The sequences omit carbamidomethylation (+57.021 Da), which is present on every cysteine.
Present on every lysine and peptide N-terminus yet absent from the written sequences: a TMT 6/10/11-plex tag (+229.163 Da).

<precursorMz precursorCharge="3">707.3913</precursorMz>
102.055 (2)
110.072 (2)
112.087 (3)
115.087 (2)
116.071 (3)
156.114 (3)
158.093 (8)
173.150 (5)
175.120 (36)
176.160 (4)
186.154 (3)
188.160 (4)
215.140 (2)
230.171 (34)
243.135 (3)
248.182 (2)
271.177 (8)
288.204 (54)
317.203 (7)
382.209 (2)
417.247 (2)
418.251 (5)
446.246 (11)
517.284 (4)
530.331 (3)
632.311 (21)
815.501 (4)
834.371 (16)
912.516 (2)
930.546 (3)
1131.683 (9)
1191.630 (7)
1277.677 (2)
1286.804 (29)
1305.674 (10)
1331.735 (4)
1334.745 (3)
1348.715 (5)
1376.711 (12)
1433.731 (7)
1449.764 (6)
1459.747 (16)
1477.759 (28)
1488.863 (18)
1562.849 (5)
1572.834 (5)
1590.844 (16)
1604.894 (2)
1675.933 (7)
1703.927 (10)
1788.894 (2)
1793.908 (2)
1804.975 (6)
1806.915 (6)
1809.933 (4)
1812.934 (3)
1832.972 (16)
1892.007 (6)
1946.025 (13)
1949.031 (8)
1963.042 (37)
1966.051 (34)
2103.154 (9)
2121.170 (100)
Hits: {"SEADSDKNATILELR": "99%"}
Mods: only the fixed ones; Elemental formula: C84[13C]8H156N22[15N]2O32; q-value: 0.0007; Measured neutral mass: 2119.152 Da
Ions assigned: 102.055 (immonium E) | 112.087 (immonium R-NH3) | 158.093 (y1-NH3) | 175.120 (y1) | 215.140 (TI internal) | 230.171 (intact tag) | 243.135 (LE internal) | 271.177 (y2-NH3) | 288.204 (y2) | 317.203 (b1) | 417.247 (y3) | 418.251 (a2) | 446.246 (b2) | 517.284 (b3) | 530.331 (y4) | 632.311 (b4) | 815.501 (y7) | 834.371 (b6) | 912.516 (y8-NH3) | 1191.630 (b7) | 1277.677 (a8) | 1286.804 (y9) | 1305.674 (b8) | 1348.715 (a9) | 1376.711 (b9) | 1449.764 (a10) | 1459.747 (b10-H2O) | 1477.759 (b10) | 1488.863 (y11) | 1562.849 (a11) | 1572.834 (b11-H2O) | 1590.844 (b11) | 1675.933 (a12) | 1703.927 (b12) | 1804.975 (a13) | 1832.972 (b13)

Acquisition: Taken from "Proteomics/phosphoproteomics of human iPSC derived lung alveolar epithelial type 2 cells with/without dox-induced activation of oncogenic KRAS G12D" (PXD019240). Sample from Homo sapiens. Digestion enzyme: trypsin. Measured on Q Exactive HF-X. Peaks come from MaxQuant's processed lists, in which most multiply charged fragments are given as 1+.